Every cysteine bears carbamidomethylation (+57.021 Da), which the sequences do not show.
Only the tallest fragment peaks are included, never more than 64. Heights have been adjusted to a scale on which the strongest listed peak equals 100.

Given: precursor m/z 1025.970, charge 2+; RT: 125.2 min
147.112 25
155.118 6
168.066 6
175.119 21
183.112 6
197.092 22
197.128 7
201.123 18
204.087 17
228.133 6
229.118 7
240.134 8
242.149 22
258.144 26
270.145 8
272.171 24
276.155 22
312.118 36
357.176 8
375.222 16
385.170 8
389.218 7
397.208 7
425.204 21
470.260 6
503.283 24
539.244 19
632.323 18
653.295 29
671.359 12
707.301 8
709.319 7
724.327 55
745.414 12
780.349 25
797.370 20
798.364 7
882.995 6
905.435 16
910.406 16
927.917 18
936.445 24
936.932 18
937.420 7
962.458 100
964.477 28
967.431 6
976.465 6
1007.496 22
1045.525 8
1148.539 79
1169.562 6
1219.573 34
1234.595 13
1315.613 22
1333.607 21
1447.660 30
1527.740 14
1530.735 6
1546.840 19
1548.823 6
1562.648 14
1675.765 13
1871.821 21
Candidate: (ac)-M(ox)VSDINNAWGCLEQVEK
Probability correct: 0.99
Elemental formula: C86H135N23O31S2; Calculated monoisotopic mass: 2049.9136 Da; Residues whose order the peaks leave open: M1-S3, D4-I5
Ion assignments: y1+ (147.112); int(DI-CO) (201.123); int(IN) (228.133); int(DI) (229.118); y2-H2O+ (258.144); y2+ (276.155); int(EQV) (357.176); y3+ (375.222); int(LEQV) (470.260); y4+ (503.283); y5+ (632.323); y12++ (724.327); y6+ (745.414); y7+ (905.435); y8+ (962.458); y9+ (1148.539); y10+ (1219.573); y11-H2O+ (1315.613); y11+ (1333.607); y12+ (1447.660); y14+ (1675.765)

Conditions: Species: Homo sapiens. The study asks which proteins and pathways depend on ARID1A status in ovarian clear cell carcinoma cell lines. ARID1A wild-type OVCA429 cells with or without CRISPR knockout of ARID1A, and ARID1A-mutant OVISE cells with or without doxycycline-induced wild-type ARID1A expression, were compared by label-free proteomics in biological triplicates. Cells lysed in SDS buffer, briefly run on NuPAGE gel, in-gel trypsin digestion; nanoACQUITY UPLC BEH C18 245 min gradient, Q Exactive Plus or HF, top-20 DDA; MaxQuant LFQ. The sample: strain: OVISE; material: cultured cells; genotype: ARID1A mutant with tet-inducible wild-type ARID1A; treatment: vehicle (DMSO); time: 96 h; medium: RPMI 1640 with 10% fetal calf serum. Enzyme: trypsin. Frag. method: HCD.